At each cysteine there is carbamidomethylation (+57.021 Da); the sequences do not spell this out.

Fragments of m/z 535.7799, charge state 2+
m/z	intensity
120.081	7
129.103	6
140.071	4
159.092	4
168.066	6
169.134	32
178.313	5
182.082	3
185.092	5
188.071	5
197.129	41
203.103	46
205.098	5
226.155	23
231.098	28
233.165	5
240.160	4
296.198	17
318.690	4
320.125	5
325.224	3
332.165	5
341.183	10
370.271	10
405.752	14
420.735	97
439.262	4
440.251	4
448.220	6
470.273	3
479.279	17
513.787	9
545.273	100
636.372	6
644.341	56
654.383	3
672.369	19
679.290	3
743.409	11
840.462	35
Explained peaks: y1 +W = 205.098; y2 +D = 320.125; y3 +K = 448.220; y4 +P = 545.273; y5 +V = 644.341; y6 +V = 743.409; y7 +P = 840.462; y7 2+ = 420.735; b2 +TE = 231.098; a2 = 203.103; PV-CO internal = 169.134; PV internal = 197.129; PK internal = 226.155; PVV internal = 296.198; VPK internal = 325.224; PKD internal = 341.183; VPKD internal = 440.251; PVVPKD internal = 636.372; imm(W) = 159.092
Best hit: TEPVVPKDW
P(correct): 99%
Mods: none | Chemical formula: C50H75N11O15 | Monoisotopic mass: 1069.5444 Da | Precursor error: +0.8 ppm | Explained intensity: 79% | Bonds covered: 7 of 8 | Species: Homo sapiens | Precursor neutral mass: 1069.545 Da | Residues whose order the peaks leave open: T1-E2

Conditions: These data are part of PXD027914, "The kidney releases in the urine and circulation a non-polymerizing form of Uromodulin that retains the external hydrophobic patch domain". Sample: Homo sapiens. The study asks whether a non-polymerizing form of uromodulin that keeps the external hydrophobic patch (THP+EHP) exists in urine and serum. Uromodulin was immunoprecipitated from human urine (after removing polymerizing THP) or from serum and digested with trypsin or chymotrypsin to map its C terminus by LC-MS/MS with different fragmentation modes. The sample: method: Orbitrap Fusion Lumos, chymotrypsin digest, EThcD. The digestion used chymotrypsin. The experiment used HCD for fragmentation.